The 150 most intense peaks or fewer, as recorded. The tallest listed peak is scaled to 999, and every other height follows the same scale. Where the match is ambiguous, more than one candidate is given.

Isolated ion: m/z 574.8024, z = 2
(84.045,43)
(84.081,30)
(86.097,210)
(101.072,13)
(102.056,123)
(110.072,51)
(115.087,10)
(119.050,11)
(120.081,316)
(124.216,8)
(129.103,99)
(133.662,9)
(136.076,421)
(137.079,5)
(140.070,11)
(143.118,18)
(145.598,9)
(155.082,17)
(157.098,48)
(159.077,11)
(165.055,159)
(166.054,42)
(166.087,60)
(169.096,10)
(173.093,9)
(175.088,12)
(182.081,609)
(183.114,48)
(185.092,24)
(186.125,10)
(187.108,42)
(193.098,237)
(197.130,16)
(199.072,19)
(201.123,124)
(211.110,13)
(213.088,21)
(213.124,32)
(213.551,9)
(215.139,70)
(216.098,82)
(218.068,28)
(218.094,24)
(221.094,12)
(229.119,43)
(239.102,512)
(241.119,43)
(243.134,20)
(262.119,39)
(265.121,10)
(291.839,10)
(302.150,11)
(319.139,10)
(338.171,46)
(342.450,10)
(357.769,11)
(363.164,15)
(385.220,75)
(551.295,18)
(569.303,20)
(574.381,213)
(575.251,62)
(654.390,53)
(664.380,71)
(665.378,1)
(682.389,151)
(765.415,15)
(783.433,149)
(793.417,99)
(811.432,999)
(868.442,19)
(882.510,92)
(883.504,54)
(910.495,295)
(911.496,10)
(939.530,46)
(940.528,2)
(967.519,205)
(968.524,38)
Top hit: EVRPSLEVGY, almost certain
Elemental formula: C51H81N13O17; Calculated mass: 1147.5873 Da; Bond coverage: 7 of 9; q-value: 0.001; Source protein: Little elongation complex subunit 1 (ICE1, Q9Y2F5); Protein's organism: Homo sapiens; Precursor neutral mass: 1147.590 Da; Residues the ladder does not order: E1-V2, P4-S5
Ions assigned: 84.045 (immonium E-18); 86.097 (immonium L/I); 102.056 (a1); 129.103 (internal VG-28); 136.076 (immonium Y); 137.079 (immonium Y+i); 157.098 (internal VG); 182.081 (y1); 185.092 (internal PS); 201.123 (a2); 211.110 (b2-18); 215.139 (internal LE-28); 221.094 (y2-18); 229.119 (b2); 239.102 (y2); 243.134 (internal LE); 338.171 (y3); 385.220 (b3); 551.295 (b5-18); 569.303 (b5); 654.390 (a6); 664.380 (b6-18); 665.378 (b6-18+i); 682.389 (b6); 783.433 (a7); 793.417 (b7-18); 811.432 (b7); 882.510 (a8); 910.495 (b8); 911.496 (b8+i); 939.530 (a9); 940.528 (a9+i); 967.519 (b9); 968.524 (b9+i)

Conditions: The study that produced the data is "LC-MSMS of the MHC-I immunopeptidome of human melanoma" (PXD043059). Sample species: Homo sapiens. The study maps the MHC class I immunopeptidome of human melanoma to identify tumor antigens for immunotherapy. HLA class I-bound peptides were immunopurified and sequenced by LC-MS/MS, and the peptides were identified against sample-specific databases built from RNA-sequencing. The deposited runs come from several melanoma samples (cell lines or tumor tissues), each injected once or twice, with no treatment groups. The sample: extract: MHC class I immunoprecipitated peptides. These peptides were analyzed without prior protease digestion. Measurements were performed with orbitrap as the instrument.